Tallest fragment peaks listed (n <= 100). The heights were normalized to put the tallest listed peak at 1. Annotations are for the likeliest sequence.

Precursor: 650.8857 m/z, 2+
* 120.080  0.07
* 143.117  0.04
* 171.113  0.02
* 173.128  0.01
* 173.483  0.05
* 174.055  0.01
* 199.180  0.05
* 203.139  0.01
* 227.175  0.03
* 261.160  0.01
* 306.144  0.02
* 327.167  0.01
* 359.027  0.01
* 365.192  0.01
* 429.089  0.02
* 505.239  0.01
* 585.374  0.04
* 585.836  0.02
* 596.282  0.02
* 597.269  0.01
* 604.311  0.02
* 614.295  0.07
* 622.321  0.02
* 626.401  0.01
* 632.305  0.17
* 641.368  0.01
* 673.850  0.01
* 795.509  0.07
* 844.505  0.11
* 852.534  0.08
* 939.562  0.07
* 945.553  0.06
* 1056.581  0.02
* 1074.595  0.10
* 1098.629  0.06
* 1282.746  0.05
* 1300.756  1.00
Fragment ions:
y2	203.139
y7	844.505
y8	945.553
y9	1074.595
b2	227.175
b9	1098.629
y9-H2O	1056.581
a2	199.180
precursor	1300.756
int. TPQ	327.167
immonium F	120.080
Possible identities:
1. LLETPQRLFAL - strong
Monoisotopic mass: 1299.7551 Da; Explained intensity: 63%; Backbone bonds with an ion: 4 of 10; Taxon: Homo sapiens; Order not shown by the fragments: P5-F9, A10-L11

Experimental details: Sample origin: Homo sapiens. Conditions of this sample: run type: fraction series; strain: SK-N-MC expressing HLA-A*02:01; material: cells; health: Ewing sarcoma; treatment: untreated; extract: HLA class I peptides (bb7.2 immunoprecipitation); fraction: 8. Undigested sample; no protease applied. MS used: Orbitrap Fusion.